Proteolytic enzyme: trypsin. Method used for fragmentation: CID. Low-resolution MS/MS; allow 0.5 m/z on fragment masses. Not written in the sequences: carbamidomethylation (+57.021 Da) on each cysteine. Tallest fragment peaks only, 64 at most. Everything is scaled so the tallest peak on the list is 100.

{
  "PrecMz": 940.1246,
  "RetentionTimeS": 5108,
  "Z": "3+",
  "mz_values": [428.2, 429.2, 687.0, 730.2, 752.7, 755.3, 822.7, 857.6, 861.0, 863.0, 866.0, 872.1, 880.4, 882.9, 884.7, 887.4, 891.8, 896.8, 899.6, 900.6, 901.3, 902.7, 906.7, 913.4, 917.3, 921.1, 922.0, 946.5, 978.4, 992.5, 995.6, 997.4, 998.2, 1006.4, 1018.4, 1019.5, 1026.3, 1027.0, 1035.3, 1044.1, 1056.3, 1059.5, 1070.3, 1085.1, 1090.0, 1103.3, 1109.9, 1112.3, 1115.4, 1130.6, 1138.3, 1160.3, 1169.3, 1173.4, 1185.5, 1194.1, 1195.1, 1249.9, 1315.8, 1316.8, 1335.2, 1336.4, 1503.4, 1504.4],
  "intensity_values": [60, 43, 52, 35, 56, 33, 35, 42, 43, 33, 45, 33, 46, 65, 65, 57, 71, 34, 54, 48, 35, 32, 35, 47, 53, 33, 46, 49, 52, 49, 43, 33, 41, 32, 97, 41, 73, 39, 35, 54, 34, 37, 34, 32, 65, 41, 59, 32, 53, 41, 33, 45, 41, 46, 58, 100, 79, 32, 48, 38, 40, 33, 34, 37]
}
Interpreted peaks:
  1018.4 y10+
  687.0 y14++
  882.9 y17++
  857.6 b15++
  901.3 b16++
  752.7 y15++ or b13++
  1315.8 y13+ or b11+
  1019.5 y10+ 13C
Call: (pyro)-QAYHEINTDLFMGPLSPSLSAESSLK
Assignment confidence: probable, 90%
Close rivals: none in contention
Modifications: cyclisation to pyroglutamate on the N-terminus | Chemical formula: C125H192N30O42S | Precursor mass error: -0.4 ppm | Explained intensity: 15% | Bonds covered: 4 of 25 | Observed mass: 2817.352 Da